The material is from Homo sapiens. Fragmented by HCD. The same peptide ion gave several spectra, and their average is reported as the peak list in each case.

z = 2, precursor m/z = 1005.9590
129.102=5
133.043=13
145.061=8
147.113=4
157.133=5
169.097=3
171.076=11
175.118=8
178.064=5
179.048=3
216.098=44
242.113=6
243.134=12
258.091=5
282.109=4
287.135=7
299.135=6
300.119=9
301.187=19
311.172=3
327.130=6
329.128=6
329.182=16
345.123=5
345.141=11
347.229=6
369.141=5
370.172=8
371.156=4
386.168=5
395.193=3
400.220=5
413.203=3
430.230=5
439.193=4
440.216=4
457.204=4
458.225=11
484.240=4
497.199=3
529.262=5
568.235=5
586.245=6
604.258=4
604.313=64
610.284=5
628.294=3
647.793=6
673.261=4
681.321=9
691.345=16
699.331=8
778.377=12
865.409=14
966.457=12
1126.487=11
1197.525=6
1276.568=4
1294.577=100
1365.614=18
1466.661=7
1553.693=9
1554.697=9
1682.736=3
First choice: SGAIESTAPAC(+57.02)TSSSPC(+57.02)SLK 99%
Monoisotopic mass: 2009.9034 Da
Explained intensity: 74%
Bond coverage: 16 of 19
Taxon: Homo sapiens
Fragment matches: 147.113 = y1 | 347.229 = y3 | 604.313 = y5 | 691.345 = y6 | 778.377 = y7 | 865.409 = y8 | 966.457 = y9 | 1126.487 = y10 | 1197.525 = y11 | 1294.577 = y12 | 647.793 = y12++ | 1365.614 = y13 | 1466.661 = y14 | 1553.693 = y15 | 1682.736 = y16 | 145.061 = b2 | 216.098 = b3 | 329.182 = b4 | 458.225 = b5 | 129.102 = y1-H2O | 1276.568 = y12-H2O | 311.172 = b4-H2O | 440.216 = b5-H2O | 628.294 = b7-H2O | 699.331 = b8-H2O | 301.187 = a4 | 430.230 = a5 | 169.097 = internal-AP | 243.134 = internal-IE | 258.091 = internal-PC(+57.02) | 329.128 = internal-PAC(+57.02) | 345.123 = internal-SPC(+57.02) | 133.043 = C(cam) immonium | 1554.697 = y15 13C